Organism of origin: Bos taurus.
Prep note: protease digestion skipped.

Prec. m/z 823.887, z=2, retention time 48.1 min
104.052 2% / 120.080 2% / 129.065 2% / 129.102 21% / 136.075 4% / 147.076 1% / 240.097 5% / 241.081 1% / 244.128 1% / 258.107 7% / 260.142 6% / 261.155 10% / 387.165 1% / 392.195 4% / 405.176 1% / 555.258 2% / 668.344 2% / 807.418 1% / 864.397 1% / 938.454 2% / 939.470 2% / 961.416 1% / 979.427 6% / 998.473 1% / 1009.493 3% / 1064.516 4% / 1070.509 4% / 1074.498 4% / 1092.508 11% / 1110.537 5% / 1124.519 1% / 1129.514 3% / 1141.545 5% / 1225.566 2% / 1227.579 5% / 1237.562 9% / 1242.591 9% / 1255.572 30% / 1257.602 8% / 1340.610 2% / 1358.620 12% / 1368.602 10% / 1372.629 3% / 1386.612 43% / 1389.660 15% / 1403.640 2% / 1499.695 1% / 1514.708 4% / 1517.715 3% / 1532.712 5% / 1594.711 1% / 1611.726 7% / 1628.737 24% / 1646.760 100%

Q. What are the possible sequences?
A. {"EQFTAMRDLYMKN": "99%"}

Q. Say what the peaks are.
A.
mz,ion
104.052,imm. M
120.080,imm. F
136.075,imm. Y
240.097,b2-H2O
241.081,b2-NH3
244.128,y2-NH3
258.107,b2
260.142,int MK
261.155,y2
387.165,b3-H2O
392.195,y3
405.176,b3
555.258,y4
668.344,y5
864.397,b7
939.470,y7
961.416,b8-H2O
979.427,b8
1064.516,a9
1070.509,y8
1074.498,b9-H2O
1092.508,b9
1124.519,y9-NH3
1141.545,y9
1225.566,y10-NH3
1227.579,a10
1237.562,b10-H2O
1242.591,y10
1255.572,b10
1358.620,a11
1368.602,b11-H2O
1372.629,y11-NH3
1386.612,b11
1389.660,y11
1499.695,y12-H2O
1514.708,b12
1517.715,y12
1646.760,precursor

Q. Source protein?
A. Ras-related protein Rap-1A (RAP1A, P62833), residues 62 to 74 (not unique: other genes encoding it, 3).